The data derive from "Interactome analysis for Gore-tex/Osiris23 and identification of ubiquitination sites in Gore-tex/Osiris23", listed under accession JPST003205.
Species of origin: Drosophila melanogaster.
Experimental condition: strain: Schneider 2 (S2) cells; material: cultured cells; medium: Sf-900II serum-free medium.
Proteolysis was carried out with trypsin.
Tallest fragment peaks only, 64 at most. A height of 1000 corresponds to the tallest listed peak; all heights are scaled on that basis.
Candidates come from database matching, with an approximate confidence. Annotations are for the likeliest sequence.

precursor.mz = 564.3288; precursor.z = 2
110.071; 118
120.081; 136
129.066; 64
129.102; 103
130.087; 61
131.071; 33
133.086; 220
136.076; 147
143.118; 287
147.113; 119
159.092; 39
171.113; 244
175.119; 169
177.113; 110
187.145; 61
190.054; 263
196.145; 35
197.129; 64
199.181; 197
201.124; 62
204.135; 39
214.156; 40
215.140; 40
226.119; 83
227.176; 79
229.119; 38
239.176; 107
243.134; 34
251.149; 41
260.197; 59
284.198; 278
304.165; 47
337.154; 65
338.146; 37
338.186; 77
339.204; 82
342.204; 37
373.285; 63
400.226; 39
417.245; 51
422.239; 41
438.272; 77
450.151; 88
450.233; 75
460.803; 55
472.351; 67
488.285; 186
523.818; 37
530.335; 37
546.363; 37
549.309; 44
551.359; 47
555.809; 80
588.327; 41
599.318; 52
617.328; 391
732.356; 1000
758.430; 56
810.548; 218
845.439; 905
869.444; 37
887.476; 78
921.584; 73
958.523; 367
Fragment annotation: y1 (147.113); y2 (260.197); y3 (373.285); y4 (472.351); y7 (810.548); b1 (190.054); y1-H2O (129.102); y1-NH3 (130.087); y8-NH3 (921.584)
Likeliest peptide: [Acetyl]-M[Oxidation]QPQIVLLK
Confidence: 0.90
Share of listed intensity explained: 13% | Bond coverage: 6 of 8 | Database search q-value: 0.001 | Protein match: T-complex protein 1 subunit eta (CCT7, Q9VHL2) | Position in protein: 1-9 | Taxon: Drosophila melanogaster | Neutral mass: 1126.643 Da
Apparently also in the isolation window: GLLLDEALER/2 at m/z 564.82, with b2 (171.113); y1 (175.119); b3 (284.198); y3 (417.245); y4 (488.285); y5 (617.328); y6 (732.356); y7 (845.439); y8 (958.523)